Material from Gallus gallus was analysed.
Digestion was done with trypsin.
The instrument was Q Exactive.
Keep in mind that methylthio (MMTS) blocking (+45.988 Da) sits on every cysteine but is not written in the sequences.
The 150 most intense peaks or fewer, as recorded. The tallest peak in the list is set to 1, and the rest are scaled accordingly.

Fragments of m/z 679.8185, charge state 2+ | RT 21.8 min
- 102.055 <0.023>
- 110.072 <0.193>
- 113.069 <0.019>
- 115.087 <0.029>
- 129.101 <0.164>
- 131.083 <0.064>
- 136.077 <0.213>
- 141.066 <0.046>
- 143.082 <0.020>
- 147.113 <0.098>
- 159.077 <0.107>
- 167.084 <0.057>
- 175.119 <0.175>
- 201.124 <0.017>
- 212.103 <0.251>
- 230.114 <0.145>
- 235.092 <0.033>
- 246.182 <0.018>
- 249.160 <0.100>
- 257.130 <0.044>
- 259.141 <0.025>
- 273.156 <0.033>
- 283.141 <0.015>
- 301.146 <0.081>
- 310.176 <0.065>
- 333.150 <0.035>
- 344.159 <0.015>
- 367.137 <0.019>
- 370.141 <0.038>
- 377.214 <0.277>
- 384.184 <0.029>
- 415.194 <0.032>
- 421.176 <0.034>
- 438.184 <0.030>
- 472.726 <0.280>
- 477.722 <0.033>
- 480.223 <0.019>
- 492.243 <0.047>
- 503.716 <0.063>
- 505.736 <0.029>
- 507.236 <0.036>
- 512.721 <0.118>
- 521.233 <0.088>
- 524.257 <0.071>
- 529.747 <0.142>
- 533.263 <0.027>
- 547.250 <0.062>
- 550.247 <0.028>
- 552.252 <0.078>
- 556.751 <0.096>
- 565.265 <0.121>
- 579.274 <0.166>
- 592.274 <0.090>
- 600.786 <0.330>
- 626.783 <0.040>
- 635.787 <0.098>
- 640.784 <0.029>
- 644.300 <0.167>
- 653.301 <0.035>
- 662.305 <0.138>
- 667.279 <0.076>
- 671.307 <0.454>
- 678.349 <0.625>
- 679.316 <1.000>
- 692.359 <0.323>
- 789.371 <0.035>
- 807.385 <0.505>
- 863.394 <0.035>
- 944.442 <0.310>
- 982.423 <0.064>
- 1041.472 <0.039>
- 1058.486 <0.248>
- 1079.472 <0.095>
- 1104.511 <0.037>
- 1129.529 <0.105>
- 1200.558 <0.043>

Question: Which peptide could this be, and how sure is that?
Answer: {"ASAANHDLSDTTR": "99%"}

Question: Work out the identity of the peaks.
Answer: 110.072 [immonium H]; 115.087 [int(AA-CO)]; 131.083 [a2]; 141.066 [b2-H2O]; 143.082 [int(AA)]; 159.077 [b2]; 175.119 [y1]; 201.124 [int(LS)]; 212.103 [b3-H2O]; 230.114 [b3]; 259.141 [y2-NH3]; 283.141 [b4-H2O]; 344.159 [int(SAAN)]; 367.137 [int(NHD)]; 377.214 [y3]; 415.194 [b5]; 472.726 [y8(2+)]; 480.223 [int(NHDL)]; 492.243 [y4]; 521.233 [y9-NH3(2+)]; 524.257 [a6]; 529.747 [y9(2+)]; 552.252 [b6]; 556.751 [y10-NH3(2+)]; 565.265 [y10(2+)]; 579.274 [y5]; 592.274 [y11-NH3(2+)]; 600.786 [y11(2+)]; 635.787 [y12-NH3(2+)]; 644.300 [y12(2+)]; 667.279 [b7]; 671.307 [p-NH3(2+)]; 692.359 [y6]; 789.371 [y7-H2O]; 807.385 [y7]; 944.442 [y8]; 982.423 [b10]; 1058.486 [y9]; 1129.529 [y10]; 1200.558 [y11]

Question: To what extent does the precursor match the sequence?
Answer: Computed m/z 679.8184, giving +0.2 ppm error.